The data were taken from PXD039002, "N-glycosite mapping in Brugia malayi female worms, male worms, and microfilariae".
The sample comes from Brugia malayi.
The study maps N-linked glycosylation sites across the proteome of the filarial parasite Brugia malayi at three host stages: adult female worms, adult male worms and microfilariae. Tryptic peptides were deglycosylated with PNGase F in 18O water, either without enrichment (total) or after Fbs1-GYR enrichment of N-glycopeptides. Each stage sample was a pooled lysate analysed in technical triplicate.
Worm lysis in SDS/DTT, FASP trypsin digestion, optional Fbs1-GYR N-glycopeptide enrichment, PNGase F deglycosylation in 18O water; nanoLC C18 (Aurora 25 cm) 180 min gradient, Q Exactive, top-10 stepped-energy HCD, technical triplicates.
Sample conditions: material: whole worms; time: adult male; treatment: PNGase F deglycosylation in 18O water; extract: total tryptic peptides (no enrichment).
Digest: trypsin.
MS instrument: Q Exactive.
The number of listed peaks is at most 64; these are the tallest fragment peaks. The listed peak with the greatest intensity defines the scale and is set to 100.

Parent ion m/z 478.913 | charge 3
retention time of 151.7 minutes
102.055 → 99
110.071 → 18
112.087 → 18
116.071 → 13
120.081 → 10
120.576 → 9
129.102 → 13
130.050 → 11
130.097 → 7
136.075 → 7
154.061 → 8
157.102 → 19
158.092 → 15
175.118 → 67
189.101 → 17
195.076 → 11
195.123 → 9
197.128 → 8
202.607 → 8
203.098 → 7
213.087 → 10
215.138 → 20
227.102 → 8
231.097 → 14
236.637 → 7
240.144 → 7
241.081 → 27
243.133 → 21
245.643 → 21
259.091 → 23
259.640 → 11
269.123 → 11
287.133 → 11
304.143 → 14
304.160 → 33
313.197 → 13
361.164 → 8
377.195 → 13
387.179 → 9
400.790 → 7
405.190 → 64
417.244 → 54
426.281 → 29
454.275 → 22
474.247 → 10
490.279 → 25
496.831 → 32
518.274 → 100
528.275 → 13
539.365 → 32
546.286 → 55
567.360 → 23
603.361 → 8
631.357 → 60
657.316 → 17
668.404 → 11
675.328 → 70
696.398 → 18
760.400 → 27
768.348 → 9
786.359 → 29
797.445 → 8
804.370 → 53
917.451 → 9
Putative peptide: RM(ox)TLLEEELER, very high, 99%
Elemental formula: C59H103N17O22S
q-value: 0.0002
Measured neutral mass: 1433.717 Da
Order not fixed by the main ion series: R1-M2
Marked peaks: b4 (518.274), Imm-E (102.055), y5 (675.328), y1 (175.118), b3 (405.190), b5 (631.357), y4 (546.286), y3 (417.244), y6 (804.370), y2 (304.160), y6-H2O (786.359), b6 (760.400), int(EE-H2O) (241.081), a4 (490.279), b5-CH4SO (567.360), int(EE) (259.091), b4-CH4SO (454.275), int(LE) (243.133), int(TL) (215.138), Imm-R-NH3 (112.087), b6-CH4SO (696.398), y5-H2O (657.316), y1-NH3 (158.092), int(EE-CO) (231.097), b2 (304.143), a3 (377.195), y4-H2O (528.275), b4^2+ (259.640), y2-NH3 (287.133), y7 (917.451), b3-H2O (387.179), a5 (603.361), int(TL-H2O) (197.128), b2-CH4SO (240.144), b3^2+ (203.098)